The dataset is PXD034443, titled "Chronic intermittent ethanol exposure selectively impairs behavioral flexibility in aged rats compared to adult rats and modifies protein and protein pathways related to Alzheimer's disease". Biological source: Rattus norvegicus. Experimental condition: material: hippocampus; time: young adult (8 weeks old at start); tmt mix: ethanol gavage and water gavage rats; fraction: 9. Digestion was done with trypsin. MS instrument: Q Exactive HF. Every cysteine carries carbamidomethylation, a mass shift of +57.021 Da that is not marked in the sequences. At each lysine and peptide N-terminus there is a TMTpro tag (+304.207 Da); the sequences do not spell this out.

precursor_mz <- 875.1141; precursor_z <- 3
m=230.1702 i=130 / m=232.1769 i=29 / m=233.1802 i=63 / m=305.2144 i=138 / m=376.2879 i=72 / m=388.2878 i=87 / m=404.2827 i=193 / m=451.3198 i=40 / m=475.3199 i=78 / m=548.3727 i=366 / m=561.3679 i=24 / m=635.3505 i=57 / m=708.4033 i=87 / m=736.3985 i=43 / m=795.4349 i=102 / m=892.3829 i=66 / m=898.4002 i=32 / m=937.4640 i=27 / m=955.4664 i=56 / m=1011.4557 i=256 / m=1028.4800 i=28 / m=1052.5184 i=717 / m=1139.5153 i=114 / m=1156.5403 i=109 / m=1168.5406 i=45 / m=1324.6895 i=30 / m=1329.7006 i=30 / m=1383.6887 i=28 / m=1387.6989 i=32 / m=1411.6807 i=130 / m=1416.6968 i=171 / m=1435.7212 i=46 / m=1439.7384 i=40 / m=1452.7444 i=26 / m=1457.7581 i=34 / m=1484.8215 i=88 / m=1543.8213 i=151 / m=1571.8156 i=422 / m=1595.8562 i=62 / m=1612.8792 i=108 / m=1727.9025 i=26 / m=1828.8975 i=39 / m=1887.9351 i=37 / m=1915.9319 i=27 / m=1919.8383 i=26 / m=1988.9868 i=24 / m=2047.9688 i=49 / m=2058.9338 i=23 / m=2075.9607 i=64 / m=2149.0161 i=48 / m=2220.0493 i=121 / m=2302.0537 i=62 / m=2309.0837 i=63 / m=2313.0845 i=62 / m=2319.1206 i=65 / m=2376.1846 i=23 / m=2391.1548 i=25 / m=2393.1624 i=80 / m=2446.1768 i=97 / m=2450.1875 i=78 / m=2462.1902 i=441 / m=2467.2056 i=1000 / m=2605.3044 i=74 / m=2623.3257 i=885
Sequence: VACTCDQKPCSCPK, probability 99%
Modifications: only the fixed ones | Formula: C90[13C]21H186N24[15N]6O33S4 | Theoretical neutral mass: 2622.3208 Da | Explained intensity: 58% | Bonds covered: 13 of 13 | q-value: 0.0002 | Species: Rattus norvegicus | Measured neutral mass: 2622.320 Da | Order taken from the database: none
Peak assignments: 305.2144 (whole tag) | 376.2879 (a_1) | 404.2827 (b_1) | 451.3198 (y_1) | 475.3199 (b_2) | 548.3727 (y_2) | 561.3679 (int(QK)) | 635.3505 (b_3) | 708.4033 (y_3) | 736.3985 (b_4) | 795.4349 (y_4) | 937.4640 (y_5-H2O) | 955.4664 (y_5) | 1011.4557 (b_6) | 1052.5184 (y_6) | 1139.5153 (b_7) | 1484.8215 (y_7) | 1543.8213 (a_8) | 1571.8156 (b_8) | 1595.8562 (y_8-NH3) | 1612.8792 (y_8) | 1727.9025 (y_9) | 1828.8975 (b_10) | 1887.9351 (y_10) | 1915.9319 (b_11) | 1988.9868 (y_11) | 2047.9688 (a_12) | 2058.9338 (b_12-NH3) | 2075.9607 (b_12) | 2149.0161 (y_12) | 2220.0493 (y_13) | 2623.3257 (p)